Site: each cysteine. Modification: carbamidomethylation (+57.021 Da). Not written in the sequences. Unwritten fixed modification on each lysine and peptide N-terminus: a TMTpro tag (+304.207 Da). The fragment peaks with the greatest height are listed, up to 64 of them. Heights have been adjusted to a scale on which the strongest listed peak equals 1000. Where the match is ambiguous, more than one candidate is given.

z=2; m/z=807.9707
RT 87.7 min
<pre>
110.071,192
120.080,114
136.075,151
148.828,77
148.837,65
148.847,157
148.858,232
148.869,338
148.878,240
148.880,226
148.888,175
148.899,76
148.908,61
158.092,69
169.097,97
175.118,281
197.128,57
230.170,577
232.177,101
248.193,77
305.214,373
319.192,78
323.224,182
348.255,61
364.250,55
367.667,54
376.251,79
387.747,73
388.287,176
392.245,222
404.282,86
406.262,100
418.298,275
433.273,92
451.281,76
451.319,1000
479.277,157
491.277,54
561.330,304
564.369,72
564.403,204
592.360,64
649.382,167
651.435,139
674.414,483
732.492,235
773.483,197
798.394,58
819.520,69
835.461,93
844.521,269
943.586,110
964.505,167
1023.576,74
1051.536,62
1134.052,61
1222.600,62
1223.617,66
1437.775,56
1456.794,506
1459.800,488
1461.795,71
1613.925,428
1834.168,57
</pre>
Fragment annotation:
451.32  y1 +K
564.40  y2 +L
651.44  y3 +S
1023.58  y6 +GWE
392.25  b1 +S
479.28  b2 +S
592.36  b3 +L
649.38  b4 +G
835.46  b5 +W
964.51  b6 +E
1051.54  b7 +S
364.25  a1
451.28  a2
564.37  a3
305.21  intact tag
Likeliest peptide: SSLGWESLK
P(correct): 0.99
Alternative assignments: none close
PTMs: only the fixed ones | Elemental formula: C61[13C]14H121N13[15N]4O21 | Calculated monoisotopic mass: 1613.9274 Da | Mass error: -0.3 ppm | Share of listed intensity explained: 26% | Bonds covered: 8 of 8 | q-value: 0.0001 | Source protein: Bifunctional polynucleotide phosphatase/kinase (Pnkp, Q9JLV6)

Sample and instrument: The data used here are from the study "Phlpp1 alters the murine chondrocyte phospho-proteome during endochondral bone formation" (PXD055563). The biological source of the sample is Mus musculus. Recorded for this sample: material: chondrocytes; extract: total protein (unenriched); fraction: 12. Protease used: trypsin. For these measurements the instrument was Orbitrap Fusion Lumos.